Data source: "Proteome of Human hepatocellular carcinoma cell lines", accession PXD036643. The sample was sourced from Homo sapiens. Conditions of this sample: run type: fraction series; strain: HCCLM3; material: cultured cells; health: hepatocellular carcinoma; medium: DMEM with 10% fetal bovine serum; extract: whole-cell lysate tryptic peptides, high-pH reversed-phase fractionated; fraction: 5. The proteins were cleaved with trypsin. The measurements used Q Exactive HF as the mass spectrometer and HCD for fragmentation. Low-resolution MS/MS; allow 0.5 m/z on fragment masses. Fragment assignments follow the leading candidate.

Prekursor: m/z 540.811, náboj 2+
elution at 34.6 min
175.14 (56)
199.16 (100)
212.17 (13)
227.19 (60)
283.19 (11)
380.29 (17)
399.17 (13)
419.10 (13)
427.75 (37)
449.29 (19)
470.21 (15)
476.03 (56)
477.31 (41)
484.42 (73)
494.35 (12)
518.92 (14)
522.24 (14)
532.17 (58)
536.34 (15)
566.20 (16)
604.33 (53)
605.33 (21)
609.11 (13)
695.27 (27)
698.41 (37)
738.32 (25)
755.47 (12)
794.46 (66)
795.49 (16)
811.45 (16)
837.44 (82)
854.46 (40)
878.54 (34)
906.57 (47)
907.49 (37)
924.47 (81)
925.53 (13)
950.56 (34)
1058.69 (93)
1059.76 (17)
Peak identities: 175.14 = y_1 +R, 604.33 = y_5, 755.47 = y_6 +E[Cation:Na], 854.46 = y_7 +V, 427.75 = y_7(2+), 484.42 = y_8(2+) +I, 227.19 = b_2 +II, 477.31 = b_4 +VE[Cation:Na], 906.57 = b_8, 738.32 = y_6-17, 199.16 = a_2, 449.29 = a_4, 532.17 = precursor-18(2+)
Candidates: {"IIVEKPFGR with a sodium ion in place of a proton (+21.982 Da); the site is not settled": "90%"}
Measured neutral mass: 1079.607 Da